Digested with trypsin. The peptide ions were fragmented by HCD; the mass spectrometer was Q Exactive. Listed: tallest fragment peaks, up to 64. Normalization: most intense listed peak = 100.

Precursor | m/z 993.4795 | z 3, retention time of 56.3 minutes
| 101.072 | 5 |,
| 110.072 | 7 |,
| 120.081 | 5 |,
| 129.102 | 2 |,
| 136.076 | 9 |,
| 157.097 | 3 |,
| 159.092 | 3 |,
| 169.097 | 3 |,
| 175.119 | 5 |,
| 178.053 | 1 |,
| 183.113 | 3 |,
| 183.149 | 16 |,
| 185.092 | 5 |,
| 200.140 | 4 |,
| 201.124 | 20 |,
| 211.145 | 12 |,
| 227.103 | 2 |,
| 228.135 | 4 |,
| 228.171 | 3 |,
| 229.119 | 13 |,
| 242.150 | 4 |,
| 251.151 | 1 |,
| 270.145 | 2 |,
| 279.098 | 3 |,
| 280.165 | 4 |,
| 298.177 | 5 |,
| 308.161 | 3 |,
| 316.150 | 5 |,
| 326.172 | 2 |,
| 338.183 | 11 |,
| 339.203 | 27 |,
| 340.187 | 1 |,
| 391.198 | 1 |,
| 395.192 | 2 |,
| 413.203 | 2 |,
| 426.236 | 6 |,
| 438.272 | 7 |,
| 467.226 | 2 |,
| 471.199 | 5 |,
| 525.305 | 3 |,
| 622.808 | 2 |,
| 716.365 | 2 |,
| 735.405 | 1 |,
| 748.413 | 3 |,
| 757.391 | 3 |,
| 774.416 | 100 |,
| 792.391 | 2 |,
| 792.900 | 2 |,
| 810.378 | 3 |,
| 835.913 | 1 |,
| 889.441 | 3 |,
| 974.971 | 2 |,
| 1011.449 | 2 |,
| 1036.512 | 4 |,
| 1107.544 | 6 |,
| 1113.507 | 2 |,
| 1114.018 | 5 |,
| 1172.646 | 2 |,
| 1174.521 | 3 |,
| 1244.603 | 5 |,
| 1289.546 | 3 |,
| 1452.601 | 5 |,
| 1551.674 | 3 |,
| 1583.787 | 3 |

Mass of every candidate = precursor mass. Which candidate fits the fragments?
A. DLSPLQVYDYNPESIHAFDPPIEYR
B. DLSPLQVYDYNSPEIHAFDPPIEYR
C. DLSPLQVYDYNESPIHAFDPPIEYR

Answer: B

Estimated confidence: confident, 99%
What each peak is:
mz,ion
774.416,y6
339.203,int(PLQ)
201.124,a2
183.149,int(PL-CO)
229.119,b2
211.145,int(PL)
338.183,y2
136.076,imm(Y)
110.072,imm(H)
438.272,int(PLQV)
1107.544,y9
426.236,int(SPLQ)
185.092,int(SP)
316.150,b3
1244.603,y10
1114.018,y18++ isotope
101.072,imm(Q)
120.081,imm(F)
471.199,int(HAFD)
175.119,y1
298.177,int(LSP)
1036.512,y8
242.150,int(LQ)
280.165,int(LSP-H2O)
200.140,int(QV-CO)
228.135,int(QV)
157.097,int(SP-CO)
757.391,y6-NH3
889.441,y7
1583.787,y13
279.098,int(YD)
467.226,y3
622.808,y10++
413.203,b4
395.192,b4-H2O
792.900,y13++ isotope
1113.507,y18++
716.365,int(PLQVYD)
792.391,y13++
227.103,int(PE)
251.151,int(IH)
835.913,y14++
391.198,int(QVY)
340.187,int(PEI)
735.405,b7-H2O